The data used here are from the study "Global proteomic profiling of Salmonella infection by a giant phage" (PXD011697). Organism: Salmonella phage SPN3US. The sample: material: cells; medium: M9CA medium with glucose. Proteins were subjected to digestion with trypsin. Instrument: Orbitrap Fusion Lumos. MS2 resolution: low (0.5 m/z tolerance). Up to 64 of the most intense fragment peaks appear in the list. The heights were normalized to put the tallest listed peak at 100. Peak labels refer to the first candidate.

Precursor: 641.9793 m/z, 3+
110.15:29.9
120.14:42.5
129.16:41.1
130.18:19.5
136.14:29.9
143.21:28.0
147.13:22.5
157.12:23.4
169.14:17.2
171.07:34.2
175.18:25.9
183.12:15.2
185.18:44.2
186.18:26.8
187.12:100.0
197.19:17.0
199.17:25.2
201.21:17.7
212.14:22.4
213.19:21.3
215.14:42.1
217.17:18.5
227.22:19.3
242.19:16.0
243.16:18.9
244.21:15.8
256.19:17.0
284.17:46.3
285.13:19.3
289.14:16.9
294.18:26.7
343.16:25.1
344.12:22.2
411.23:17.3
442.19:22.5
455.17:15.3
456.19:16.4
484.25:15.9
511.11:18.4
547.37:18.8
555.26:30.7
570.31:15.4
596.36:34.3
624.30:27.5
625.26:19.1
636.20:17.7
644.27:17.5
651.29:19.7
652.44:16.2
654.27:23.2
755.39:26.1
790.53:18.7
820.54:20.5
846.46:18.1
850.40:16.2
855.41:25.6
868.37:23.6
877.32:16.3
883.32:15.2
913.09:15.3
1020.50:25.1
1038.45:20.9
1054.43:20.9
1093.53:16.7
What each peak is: {"110.15": "Imm-H", "120.14": "Imm-F", "157.12": "y1-H2O", "175.18": "y1", "187.12": "a2", "215.14": "b2", "289.14": "y2", "484.25": "b8-H2O²⁺", "555.26": "y4", "596.36": "y10²⁺", "654.27": "y5", "755.39": "y6", "855.41": "y14²⁺", "868.37": "y7", "1038.45": "b9-H2O", "1054.43": "y9"}
Rank 1: DVEFELHDALTVHENR [near certain]
PTMs: none
Elemental formula: C83H126N24O29
Calculated monoisotopic mass: 1922.9123 Da
Precursor error: +2.0 ppm
Bond coverage: 9 of 15
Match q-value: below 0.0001
From protein: Uncharacterized protein (SPN3US_0212, G5DEV5)
Protein positions: 26-41
Organism: Salmonella phage
Stretches of unproven order: D1-V2, E3-L6, D8-A9, H13-E14